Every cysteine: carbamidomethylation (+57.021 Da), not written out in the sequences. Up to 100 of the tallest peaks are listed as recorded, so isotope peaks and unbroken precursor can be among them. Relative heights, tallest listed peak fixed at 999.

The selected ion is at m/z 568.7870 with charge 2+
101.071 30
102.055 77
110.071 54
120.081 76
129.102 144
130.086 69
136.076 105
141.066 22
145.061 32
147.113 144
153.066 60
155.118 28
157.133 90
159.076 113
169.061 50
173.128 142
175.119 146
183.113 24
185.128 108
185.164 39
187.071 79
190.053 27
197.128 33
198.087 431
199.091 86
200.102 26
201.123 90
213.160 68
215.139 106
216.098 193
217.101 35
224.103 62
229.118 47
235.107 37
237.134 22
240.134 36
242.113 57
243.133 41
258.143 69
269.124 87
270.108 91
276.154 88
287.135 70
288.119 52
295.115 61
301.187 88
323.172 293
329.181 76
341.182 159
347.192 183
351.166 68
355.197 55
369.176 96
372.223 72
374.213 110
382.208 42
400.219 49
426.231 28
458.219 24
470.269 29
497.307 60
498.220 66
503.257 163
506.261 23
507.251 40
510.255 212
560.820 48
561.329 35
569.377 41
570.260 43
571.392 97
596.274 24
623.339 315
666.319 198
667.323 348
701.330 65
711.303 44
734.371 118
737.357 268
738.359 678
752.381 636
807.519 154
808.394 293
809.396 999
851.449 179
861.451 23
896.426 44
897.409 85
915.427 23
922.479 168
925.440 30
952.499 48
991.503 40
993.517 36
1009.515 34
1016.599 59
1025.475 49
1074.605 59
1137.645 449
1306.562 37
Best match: GSALAAYEAQR
Conf.: 99%
Not ruled out: n/a
Modified residues: none
Formula: C48H77N15O17
Mass error: -2.4 ppm
Cleavages seen: 8 of 10
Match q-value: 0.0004
Neutral mass: 1135.559 Da
Peak assignments: Q immonium 101.07, E immonium 102.06, Y immonium 136.08, b2 145.06, y1 175.12, b3-H2O 198.09, b3-H2O isotope 199.09, b3 216.10, b3 isotope 217.10, a4 301.19, b4 329.18, a5 372.22, y3 374.21, b5-H2O 382.21, b5 400.22, y4 503.26, y5 666.32, y6 737.36, y7 808.39

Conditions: The material is from Nicotiana benthamiana. Conditions of this sample: material: leaf nuclear fractions and isolated Cajal bodies; extract: fluorescence-activated sorted nuclei and particles, crosslink reversed; method: label-free, Orbitrap Exploris 480, top20 HCD; pooled peak list. The peptides come from proteins digested with trypsin. Fragment peaks have been charge-reduced to 1+ wherever their charge could be determined.